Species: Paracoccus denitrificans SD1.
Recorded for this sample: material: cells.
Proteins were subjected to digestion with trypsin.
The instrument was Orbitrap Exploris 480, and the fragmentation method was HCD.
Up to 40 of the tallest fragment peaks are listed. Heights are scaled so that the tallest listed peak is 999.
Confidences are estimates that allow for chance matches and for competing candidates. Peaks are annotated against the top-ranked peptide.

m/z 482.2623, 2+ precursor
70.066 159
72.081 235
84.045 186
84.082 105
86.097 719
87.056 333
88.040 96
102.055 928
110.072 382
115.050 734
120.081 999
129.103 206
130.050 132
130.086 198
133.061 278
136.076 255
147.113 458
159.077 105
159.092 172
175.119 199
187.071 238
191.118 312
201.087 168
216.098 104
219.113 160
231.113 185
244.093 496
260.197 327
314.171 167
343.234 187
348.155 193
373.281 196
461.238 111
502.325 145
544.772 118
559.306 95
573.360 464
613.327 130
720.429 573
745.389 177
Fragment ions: 84.045 is E-H2O immonium, 84.082 is K-NH3 immonium, 86.097 is L/I immonium, 87.056 is a_2, 102.055 is E immonium, 115.050 is b_2, 120.081 is F immonium, 129.103 is y_1-H2O, 130.086 is y_1-NH3, 147.113 is y_1, 159.077 is int GE-CO, 187.071 is int GE, 191.118 is int FA-CO, 201.087 is int AE, 216.098 is a_3, 219.113 is int FA, 244.093 is b_3, 260.197 is y_2, 314.171 is int AEI, 348.155 is int EFA, 373.281 is y_3, 461.238 is int FAEI, 502.325 is y_4, 573.360 is y_5, 720.429 is y_6
Top hit: GGEFAEILK
Certainty: high, 99%
PTMs: none | Calculated monoisotopic mass: 962.5073 Da | Explained intensity: 75% | Observed mass: 962.510 Da | Order taken from the database: none